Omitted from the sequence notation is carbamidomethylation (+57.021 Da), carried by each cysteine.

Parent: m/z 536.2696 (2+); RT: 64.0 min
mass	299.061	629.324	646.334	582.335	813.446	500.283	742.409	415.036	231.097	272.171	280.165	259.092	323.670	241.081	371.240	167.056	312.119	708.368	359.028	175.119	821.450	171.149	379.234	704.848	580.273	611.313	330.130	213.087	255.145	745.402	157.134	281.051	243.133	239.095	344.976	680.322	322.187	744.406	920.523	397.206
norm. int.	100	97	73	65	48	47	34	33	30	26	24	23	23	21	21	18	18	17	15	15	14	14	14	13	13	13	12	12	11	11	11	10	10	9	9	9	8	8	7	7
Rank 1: EEALEEVPR
Confidence: high
Modifications: none
Chemical formula: C45H74N12O18
Calculated monoisotopic mass: 1070.5244 Da
Error: +0.2 ppm
Matched intensity: 44%
Bonds covered: 7 of 8
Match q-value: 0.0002
From protein: Pyruvate carboxylase c-terminal domain (pycA, O67484)
Position in protein: 343-351
Species: Aquifex aeolicus
Neutral mass: 1070.525 Da
Specificity: one end was not made by the enzyme
Peak assignments:
ion	m/z
y1	175.119
a2	231.097
b2-H2O	241.081
int(LE)	243.133
y2-NH3	255.145
b2	259.092
y2	272.171
b3-H2O	312.119
b3	330.130
y3	371.240
y4	500.283
y5-H2O	611.313
y5	629.324
y6	742.409
y7	813.446

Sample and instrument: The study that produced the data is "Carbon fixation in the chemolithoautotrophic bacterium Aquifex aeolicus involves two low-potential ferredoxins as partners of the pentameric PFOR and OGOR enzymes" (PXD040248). The sample was sourced from Aquifex aeolicus. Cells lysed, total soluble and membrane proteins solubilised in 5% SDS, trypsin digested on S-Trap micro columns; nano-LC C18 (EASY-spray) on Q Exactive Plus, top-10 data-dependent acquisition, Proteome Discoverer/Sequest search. Sample details: strain: VF5; material: cells; medium: SME mineral medium with thiosulfate under H2/CO2; time: late exponential phase; extract: total protein extract (5% SDS), S-Trap digestion. Protease used: trypsin. Precursors were fragmented using HCD.